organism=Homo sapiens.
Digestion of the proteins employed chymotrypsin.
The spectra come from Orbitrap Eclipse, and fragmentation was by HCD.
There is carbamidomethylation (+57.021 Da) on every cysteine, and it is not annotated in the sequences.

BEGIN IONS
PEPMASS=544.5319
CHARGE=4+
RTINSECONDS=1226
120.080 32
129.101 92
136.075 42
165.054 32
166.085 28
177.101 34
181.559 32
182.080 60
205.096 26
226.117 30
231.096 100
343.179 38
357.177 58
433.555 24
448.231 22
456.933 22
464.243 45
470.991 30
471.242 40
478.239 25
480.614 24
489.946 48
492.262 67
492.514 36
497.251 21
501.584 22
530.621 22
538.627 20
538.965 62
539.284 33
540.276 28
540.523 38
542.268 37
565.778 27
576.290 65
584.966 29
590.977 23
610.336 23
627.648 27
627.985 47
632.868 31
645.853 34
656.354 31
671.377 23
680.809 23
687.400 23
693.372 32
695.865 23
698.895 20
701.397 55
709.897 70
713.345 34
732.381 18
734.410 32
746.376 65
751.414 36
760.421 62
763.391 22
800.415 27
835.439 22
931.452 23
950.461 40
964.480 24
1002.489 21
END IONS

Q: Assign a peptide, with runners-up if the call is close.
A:
1. RYQQHLEQKEQQRQIY: 99%

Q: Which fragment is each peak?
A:
576.290: b(4)
182.080: y(1)
357.177: b(5)++
627.985: b(14)+++ isotope
136.075: immonium Y
540.523: parent-NH3++++ isotope
542.268: b(8)++
713.345: b(5)
584.966: b(13)+++
540.276: parent-NH3++++
800.415: y(12)++
627.648: b(14)+++
478.239: b(7)++
964.480: y(7)
448.231: b(3)
835.439: y(6)

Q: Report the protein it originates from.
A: WD repeat-containing protein 47 (WDR47, O94967), residues 435 to 450.

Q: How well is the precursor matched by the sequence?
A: Theoretical m/z 544.5318; mass error +0.2 ppm.